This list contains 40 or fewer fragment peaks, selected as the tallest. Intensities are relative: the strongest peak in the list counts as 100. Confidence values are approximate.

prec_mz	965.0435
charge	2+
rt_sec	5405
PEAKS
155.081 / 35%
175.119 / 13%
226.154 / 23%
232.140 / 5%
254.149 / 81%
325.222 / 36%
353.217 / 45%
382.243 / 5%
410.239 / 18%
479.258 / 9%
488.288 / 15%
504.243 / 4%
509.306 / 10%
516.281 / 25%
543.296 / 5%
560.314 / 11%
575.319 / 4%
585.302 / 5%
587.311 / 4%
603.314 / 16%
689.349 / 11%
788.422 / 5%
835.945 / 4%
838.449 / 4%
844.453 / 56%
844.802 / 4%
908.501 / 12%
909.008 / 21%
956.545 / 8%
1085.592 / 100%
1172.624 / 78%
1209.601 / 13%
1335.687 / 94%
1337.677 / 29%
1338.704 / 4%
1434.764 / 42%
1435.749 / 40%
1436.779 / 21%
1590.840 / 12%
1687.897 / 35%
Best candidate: IKPGVVYSPSLVENSIAR [0.99]
Calculated monoisotopic mass: 1928.0731 Da; Precursor error: -0.3 ppm; Explained intensity: 76%; Bonds covered: 11 of 17; From protein: Outer membrane protein assembly factor BamA (bamA, Q5LSU6); Location: 312-329; Taxon: Ruegeria pomeroyi; Measured neutral mass: 1928.072 Da
Ions assigned: 175.119: y1; 560.314: y5; 689.349: y6; 788.422: y7; 1085.592: y10; 543.296: y10++; 1172.624: y11; 1335.687: y12; 1434.764: y13; 1590.840: y15; 1687.897: y16; 844.453: y16++; 908.501: y17++; 835.945: y16-NH3++; 155.081: internal-PG; 226.154: internal-KP; 254.149: internal-PGV; 353.217: internal-PGVV; 382.243: internal-KPGV; 516.281: internal-PGVVY; 603.314: internal-PGVVYS; 909.008: y17++ isotope

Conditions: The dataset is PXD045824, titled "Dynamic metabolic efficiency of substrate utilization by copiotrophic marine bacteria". Species in the dataset: Alteromonas macleodii and Ruegeria pomeroyi DSS-3. Conditions of this sample: strain: DSS-3; material: cells; medium: acetate. The sample was digested using trypsin. Run on Orbitrap Fusion.